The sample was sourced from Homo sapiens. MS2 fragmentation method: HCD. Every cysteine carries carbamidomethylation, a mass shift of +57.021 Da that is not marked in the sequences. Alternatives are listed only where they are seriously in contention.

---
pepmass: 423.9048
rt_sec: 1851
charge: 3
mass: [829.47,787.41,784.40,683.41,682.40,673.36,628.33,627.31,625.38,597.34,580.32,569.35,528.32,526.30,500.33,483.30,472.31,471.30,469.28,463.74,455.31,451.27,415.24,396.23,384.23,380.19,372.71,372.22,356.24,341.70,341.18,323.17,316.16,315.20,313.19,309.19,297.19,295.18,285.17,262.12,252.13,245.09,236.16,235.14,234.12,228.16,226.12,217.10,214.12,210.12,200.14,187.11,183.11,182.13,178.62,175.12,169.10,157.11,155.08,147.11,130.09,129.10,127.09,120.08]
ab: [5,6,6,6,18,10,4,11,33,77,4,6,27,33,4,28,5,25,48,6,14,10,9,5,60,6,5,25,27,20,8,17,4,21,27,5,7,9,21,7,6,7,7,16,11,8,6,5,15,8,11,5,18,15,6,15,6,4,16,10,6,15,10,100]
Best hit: RQVVNFGPGPAK
Reliability: firm
Mods: none
Theoretical neutral mass: 1268.6990 Da
Source protein: Phosphoserine aminotransferase (PSAT1, Q9Y617)
Species: Homo sapiens
Precursor neutral mass: 1268.693 Da
Residues whose order the peaks leave open: R1-Q2, P10-A11
Fragment ions: 147.11 y1 +K | 315.20 y3 +PA | 372.22 y4 +G | 469.28 y5 +P | 235.14 y5(2+) | 526.30 y6 +G | 673.36 y7 +F | 787.41 y8 +N | 285.17 b2 +RQ | 384.23 b3 +V | 483.30 b4 +V | 597.34 b5 +N | 372.71 b6(2+) +F | 129.10 y1-H2O | 130.09 y1-NH3 | 200.14 y2-H2O | 297.19 y3-H2O | 580.32 b5-NH3 | 784.40 b7-NH3 | 356.24 a3 | 455.31 a4 | 569.35 a5 | 127.09 internal GP-CO | 155.08 internal GP | 169.10 internal PA | 214.12 internal VN | 226.12 internal GPA | 234.12 internal NF-CO | 252.13 internal PGP | 262.12 internal NF | 323.17 internal PGPA | 120.08 imm. F